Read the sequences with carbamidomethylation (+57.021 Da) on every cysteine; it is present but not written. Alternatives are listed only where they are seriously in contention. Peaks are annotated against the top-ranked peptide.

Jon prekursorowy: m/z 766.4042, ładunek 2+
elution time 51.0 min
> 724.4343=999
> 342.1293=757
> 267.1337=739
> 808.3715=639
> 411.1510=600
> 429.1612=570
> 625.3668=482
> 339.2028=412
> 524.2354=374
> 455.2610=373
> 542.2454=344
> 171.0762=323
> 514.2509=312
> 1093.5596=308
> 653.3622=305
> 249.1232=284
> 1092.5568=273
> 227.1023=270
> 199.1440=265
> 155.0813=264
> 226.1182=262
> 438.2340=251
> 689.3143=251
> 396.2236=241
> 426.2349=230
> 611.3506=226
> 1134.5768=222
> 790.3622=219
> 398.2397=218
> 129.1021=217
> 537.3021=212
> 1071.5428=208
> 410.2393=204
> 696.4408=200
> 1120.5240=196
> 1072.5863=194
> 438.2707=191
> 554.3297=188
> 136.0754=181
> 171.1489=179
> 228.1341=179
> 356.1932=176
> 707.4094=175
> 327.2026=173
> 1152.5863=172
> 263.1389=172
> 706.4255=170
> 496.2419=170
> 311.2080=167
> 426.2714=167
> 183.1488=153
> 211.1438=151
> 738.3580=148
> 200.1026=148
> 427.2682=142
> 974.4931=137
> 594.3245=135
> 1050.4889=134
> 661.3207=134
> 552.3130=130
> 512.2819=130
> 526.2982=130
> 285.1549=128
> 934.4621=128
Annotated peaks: 724.4343 is b8+; 342.1293 is PED internal; 267.1337 is y2+; 808.3715 is y7+; 429.1612 is PEDS internal; 455.2610 is b5+; 542.2454 is PEDSI internal; 249.1232 is y2-H2O+; 199.1440 is b2+; 438.2340 is b5-NH3+; 689.3143 is PEDSIF internal; 611.3506 is b7+; 1134.5768 is y11+; 790.3622 is y7-H2O+; 398.2397 is b4+; 537.3021 is b6-NH3+; 696.4408 is a8+; 554.3297 is b6+; 171.1489 is a2+; 356.1932 is VAQG internal; 707.4094 is b8-NH3+; 327.2026 is GVGI internal; 1152.5863 is b12+; 706.4255 is b8-H2O+; 427.2682 is a5+; 594.3245 is b7-NH3+; 285.1549 is QGV internal
Rank 1: VVAQGVGIPEDSIFT
P(correct): 99%
Modified residues: none; Theoretical neutral mass: 1530.7930 Da; Backbone bonds with an ion: 8 of 14; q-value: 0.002; Measured neutral mass: 1530.794 Da; Stretches of unproven order: A3-Q4, P9-S12, F14-T15

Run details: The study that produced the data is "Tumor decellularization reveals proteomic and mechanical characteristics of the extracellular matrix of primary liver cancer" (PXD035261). The sample originates from Homo sapiens. The study characterizes the extracellular matrix of primary liver cancers (hepatocellular carcinoma and cholangiocarcinoma) by decellularizing tumor and adjacent liver tissue and profiling the matrix proteome, alongside mechanical testing. Tumor and adjacent non-tumor matrix scaffolds from patients were analyzed by label-free proteomics, some with repeat injections. Protein digestion was performed with trypsin. Instrument and fragmentation method: Orbitrap Fusion Lumos, HCD.